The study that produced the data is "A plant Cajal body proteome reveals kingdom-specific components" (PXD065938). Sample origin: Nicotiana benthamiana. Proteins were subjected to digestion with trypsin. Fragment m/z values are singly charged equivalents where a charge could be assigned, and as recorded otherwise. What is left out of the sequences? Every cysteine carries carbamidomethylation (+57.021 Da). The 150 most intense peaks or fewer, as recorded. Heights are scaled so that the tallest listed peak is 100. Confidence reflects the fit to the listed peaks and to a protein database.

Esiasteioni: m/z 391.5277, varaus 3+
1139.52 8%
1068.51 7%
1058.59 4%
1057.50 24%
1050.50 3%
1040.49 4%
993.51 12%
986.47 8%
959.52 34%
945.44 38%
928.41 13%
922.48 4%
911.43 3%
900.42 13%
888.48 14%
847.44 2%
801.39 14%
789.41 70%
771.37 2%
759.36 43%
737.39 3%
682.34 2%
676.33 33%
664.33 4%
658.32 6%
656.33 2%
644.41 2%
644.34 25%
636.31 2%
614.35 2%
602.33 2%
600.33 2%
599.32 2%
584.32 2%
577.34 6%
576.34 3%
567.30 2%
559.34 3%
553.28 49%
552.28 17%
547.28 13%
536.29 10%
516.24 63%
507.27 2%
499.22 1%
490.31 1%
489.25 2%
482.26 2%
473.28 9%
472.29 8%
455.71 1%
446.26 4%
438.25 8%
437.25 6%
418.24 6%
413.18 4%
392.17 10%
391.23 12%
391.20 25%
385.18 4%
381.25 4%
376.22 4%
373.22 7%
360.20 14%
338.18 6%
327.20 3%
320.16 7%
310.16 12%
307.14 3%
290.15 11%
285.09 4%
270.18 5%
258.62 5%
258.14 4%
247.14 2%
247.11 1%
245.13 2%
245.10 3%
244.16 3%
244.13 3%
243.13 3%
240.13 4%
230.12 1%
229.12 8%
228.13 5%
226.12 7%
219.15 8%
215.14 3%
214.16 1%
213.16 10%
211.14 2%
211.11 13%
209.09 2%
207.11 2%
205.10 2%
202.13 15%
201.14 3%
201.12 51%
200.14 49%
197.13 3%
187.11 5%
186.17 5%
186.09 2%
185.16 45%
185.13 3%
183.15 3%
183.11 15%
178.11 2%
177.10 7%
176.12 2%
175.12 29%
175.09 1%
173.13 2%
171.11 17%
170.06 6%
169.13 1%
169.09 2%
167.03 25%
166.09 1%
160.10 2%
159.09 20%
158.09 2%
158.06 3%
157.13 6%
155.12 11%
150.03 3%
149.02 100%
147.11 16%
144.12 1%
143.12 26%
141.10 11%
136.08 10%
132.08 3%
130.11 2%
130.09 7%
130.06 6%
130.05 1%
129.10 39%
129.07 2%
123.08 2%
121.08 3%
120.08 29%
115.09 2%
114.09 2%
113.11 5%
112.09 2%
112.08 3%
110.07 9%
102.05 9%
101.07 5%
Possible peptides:
1. NIWDKPEDR	99%
Mods: none
Chemical formula: C51H77N15O17
Theoretical neutral mass: 1171.5622 Da
Bond coverage: 6 of 8
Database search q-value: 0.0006
Order not fixed by the main ion series: N1-I2, P6-E7
Explained peaks:
102.05: imm(E)
112.09: imm(R-NH3)
158.09: y1-NH3
159.09: imm(W)
160.10: imm(W) M+1
175.12: y1
176.12: y1 M+1
200.14: a2
201.14: a2 M+1
211.11: b2-NH3
228.13: b2
258.62: y4++
290.15: y2
499.22: y4-NH3
516.24: y4
644.34: y5
759.36: y6
928.41: y7-NH3
945.44: y7